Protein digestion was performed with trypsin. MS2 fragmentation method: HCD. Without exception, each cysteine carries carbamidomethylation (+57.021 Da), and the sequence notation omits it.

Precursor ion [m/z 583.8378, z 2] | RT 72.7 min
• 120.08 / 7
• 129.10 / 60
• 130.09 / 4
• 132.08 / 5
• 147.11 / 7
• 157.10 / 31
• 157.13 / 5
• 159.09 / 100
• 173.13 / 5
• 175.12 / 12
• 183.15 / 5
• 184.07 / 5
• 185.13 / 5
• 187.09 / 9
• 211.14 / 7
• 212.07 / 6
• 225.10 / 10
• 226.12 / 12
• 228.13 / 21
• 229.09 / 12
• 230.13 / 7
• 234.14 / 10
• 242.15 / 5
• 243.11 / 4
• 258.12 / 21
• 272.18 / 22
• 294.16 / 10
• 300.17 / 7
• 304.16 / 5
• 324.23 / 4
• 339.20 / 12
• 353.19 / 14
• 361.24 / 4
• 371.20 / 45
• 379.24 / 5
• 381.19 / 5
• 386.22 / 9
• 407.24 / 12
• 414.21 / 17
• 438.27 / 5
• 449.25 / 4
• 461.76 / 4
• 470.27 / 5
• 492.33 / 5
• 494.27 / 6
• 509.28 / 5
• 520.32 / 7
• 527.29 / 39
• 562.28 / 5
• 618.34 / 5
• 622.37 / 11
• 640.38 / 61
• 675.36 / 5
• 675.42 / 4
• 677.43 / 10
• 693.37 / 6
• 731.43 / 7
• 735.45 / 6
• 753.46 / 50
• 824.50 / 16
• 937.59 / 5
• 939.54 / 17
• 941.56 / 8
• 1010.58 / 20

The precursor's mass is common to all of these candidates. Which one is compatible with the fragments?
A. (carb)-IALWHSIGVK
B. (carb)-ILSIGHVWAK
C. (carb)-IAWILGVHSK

C
Matching b and y ions: 8 for A, 4 for B and 12 for C.

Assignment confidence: high, 99%
Peak annotations:
* 129.10 = a1
* 130.09 = y1-NH3
* 147.11 = y1
* 157.10 = b1
* 159.09 = immonium W
* 225.10 = int HS
* 228.13 = b2
* 230.13 = int AW-CO
* 234.14 = y2
* 258.12 = int AW
* 272.18 = int WI-CO
* 294.16 = int GVH
* 300.17 = int WI
* 353.19 = y3-H2O
* 371.20 = y3
* 381.19 = int GVHS
* 386.22 = a3
* 407.24 = int LGVH
* 414.21 = b3
* 461.76 = y8-NH3++
* 470.27 = y4
* 509.28 = b4-H2O
* 527.29 = b4
* 622.37 = b5-H2O
* 640.38 = b5
* 735.45 = y7-H2O
* 753.46 = y7
* 939.54 = y8
* 1010.58 = y9